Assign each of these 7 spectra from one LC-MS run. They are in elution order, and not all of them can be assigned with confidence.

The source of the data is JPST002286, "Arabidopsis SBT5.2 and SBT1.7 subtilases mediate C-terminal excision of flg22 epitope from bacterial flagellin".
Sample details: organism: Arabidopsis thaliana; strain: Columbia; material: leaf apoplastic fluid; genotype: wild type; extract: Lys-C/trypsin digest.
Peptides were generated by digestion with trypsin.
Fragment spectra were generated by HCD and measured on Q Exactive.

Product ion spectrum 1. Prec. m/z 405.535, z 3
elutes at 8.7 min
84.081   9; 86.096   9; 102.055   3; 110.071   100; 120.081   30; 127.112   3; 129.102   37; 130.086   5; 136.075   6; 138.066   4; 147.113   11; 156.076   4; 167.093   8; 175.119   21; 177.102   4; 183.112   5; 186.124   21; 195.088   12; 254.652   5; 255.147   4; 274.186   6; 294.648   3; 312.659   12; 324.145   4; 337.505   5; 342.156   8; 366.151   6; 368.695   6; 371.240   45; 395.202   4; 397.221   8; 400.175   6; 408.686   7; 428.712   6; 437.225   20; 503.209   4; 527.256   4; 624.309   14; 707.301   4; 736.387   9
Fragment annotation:
175.12  y1 +R
274.19  y2 +V
371.24  y3 +P
186.12  y3^2
254.65  y4^2 +H
736.39  y7 +GGN
368.70  y7^2
437.23  y8^2 +H
337.51  y9^3 +H
342.16  b3 +FGH
707.30  b7
428.71  y8-NH3^2
324.15  b3-H2O
177.10  a2
167.09  int(GH-CO)
195.09  int(GH)
366.15  int(HGGN)
110.07  imm H
120.08  imm F
Top candidate: FGHHGGNHPVR
Conf.: 99%
PTMs: none; Chemical formula: C53H75N21O13; Bond coverage: 7 of 10; Order taken from the database: F1-G2, G5-N7

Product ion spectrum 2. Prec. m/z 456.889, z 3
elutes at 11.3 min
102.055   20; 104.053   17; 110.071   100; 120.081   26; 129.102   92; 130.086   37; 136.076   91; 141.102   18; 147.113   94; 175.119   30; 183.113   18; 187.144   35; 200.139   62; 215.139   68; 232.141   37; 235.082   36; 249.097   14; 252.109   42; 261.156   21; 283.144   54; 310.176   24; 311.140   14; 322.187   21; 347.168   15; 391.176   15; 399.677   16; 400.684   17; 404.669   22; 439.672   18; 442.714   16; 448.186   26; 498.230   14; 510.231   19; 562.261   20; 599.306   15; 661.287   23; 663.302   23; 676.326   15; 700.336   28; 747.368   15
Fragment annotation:
147.11  y1 +K
261.16  y2 +N
676.33  y6
747.37  y7 +A
442.71  y8^2 +H
347.17  b6^2
129.10  y1-H2O
130.09  y1-NH3
498.23  y9-NH3^2
562.26  y10-H2O^2
200.14  a2
102.06  imm E
110.07  imm H
Top candidate: NIEQHASDNVNK
Conf.: 90%
PTMs: none; Chemical formula: C55H89N19O22; Bond coverage: 5 of 11; Order taken from the database: N1-Q4, S7-V10

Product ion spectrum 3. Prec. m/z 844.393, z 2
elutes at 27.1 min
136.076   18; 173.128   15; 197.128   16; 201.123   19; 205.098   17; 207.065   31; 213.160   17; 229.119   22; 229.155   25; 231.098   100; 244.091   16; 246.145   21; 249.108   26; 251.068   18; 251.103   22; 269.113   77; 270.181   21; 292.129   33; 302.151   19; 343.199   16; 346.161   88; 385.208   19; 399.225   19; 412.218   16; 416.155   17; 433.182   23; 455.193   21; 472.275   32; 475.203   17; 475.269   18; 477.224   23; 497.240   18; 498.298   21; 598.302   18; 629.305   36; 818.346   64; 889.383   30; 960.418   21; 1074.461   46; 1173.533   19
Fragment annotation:
477.22  y4
818.35  y7 +PED
889.38  y8 +A
960.42  y9 +A
1074.46  y10 +N
1173.53  y11 +V
201.12  b2 +TV
497.24  b5-H2O
173.13  a2
Top candidate: TVQDAVNAAPEDNGMR
Conf.: 90%
PTMs: none; Chemical formula: C67H110N22O27S; Bond coverage: 7 of 15; Order taken from the database: T1-V2, Q3-A5, P10-D12, N13-R16

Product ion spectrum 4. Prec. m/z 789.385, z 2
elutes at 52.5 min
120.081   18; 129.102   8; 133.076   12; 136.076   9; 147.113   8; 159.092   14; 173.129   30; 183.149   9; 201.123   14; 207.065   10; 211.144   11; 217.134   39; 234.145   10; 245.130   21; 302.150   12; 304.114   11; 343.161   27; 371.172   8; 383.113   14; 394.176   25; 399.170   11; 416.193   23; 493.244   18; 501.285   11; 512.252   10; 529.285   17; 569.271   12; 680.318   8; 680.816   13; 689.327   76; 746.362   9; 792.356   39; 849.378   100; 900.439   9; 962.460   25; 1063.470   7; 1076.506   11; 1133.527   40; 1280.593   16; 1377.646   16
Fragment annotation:
147.11  y1 +K
234.15  y2 +S
394.18  y3 +C[Carbamidomethyl]
493.24  y4 +V
792.36  y7 +PSD
849.38  y8 +G
962.46  y9 +L
1076.51  y10 +N
1133.53  y11 +G
1280.59  y12 +F
1377.65  y13 +P
689.33  y13^2
201.12  b2 +SL
129.10  y1-H2O
680.32  y13-H2O^2
680.82  y13-NH3^2
173.13  a2
183.15  int(LP-CO)
211.14  int(LP)
217.13  int(PF-CO)
245.13  int(PF)
302.15  int(PFG)
416.19  int(PFGN)
120.08  imm F
Top candidate: SLPFGNLGPSDVC[Carbamidomethyl]SK
Conf.: 99%
PTMs: carbamidomethylation on C13; Chemical formula: C68H108N18O23S; Bond coverage: 11 of 14; Order taken from the database: S1-L2, P9-D11

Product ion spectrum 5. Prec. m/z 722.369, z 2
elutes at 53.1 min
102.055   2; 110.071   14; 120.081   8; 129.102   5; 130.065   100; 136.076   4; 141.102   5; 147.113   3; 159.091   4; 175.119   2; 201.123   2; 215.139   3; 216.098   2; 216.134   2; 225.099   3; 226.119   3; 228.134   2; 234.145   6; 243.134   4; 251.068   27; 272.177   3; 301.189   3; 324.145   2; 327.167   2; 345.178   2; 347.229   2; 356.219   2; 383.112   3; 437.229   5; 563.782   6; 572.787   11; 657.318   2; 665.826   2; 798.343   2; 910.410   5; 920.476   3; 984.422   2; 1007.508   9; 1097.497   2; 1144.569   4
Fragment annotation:
147.11  y1 +K
234.15  y2 +S
347.23  y3 +L
920.48  y8
1007.51  y9 +S
1144.57  y10 +H
572.79  y10^2
665.83  y11^2 +W
437.23  b3 +IWH
984.42  b8
129.10  y1-H2O
216.13  y2-H2O
563.78  y10-H2O^2
657.32  y11-NH3^2
272.18  a2
356.22  int(ELL)
102.06  imm E
110.07  imm H
159.09  imm W
Top candidate: IWHSAMEELLSK
Conf.: 99%
PTMs: none; Chemical formula: C65H102N16O19S; Bond coverage: 8 of 11; Order taken from the database: A5-E8

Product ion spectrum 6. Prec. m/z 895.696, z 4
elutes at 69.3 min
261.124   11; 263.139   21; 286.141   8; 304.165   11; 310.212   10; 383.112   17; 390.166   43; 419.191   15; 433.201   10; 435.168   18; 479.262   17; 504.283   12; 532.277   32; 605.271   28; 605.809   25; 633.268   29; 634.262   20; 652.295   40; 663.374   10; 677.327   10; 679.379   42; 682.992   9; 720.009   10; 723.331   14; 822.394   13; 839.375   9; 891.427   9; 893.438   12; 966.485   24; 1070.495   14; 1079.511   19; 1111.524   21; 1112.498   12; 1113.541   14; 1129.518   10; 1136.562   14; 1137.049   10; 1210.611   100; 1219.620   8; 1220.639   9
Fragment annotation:
966.49  y8
1113.54  y9 +F
1210.61  y10 +P
605.81  y10^2
310.21  b3 +LPV
677.33  b20^3
1079.51  b21^2 +Q
720.01  b21^3
1070.50  b21-H2O^2
891.43  prec-NH3^4
Top candidate: LPVVGGDVSVHDSEGHEVESQLVPFTDEYVALR
Conf.: 60%
Competing matches: something else (40%)

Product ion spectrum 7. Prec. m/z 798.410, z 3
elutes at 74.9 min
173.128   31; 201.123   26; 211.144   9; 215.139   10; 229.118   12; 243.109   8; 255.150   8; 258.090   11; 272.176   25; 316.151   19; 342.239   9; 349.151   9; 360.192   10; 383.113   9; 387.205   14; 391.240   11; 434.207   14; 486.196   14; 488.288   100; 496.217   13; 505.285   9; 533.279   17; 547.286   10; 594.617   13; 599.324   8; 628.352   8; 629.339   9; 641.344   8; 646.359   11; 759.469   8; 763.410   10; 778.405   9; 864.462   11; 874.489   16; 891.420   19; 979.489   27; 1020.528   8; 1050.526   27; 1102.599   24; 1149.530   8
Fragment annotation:
391.24  y3 +PFK
488.29  y4 +P
763.41  y6 +FQ
864.46  y7 +T
979.49  y8 +D
1050.53  y9 +A
215.14  b2 +LT
547.29  b5 +FNA
646.36  b6 +V
599.32  y5-NH3
628.35  b6-H2O
486.20  int(NQQD)
Top candidate: LTFNAVVNQQDLADTFQPPFK
Conf.: 90%
PTMs: none; Chemical formula: C110H165N27O33; Bond coverage: 9 of 20; Order taken from the database: L1-T2, F3-A5, V7-L12, F16-Q17, P19-K21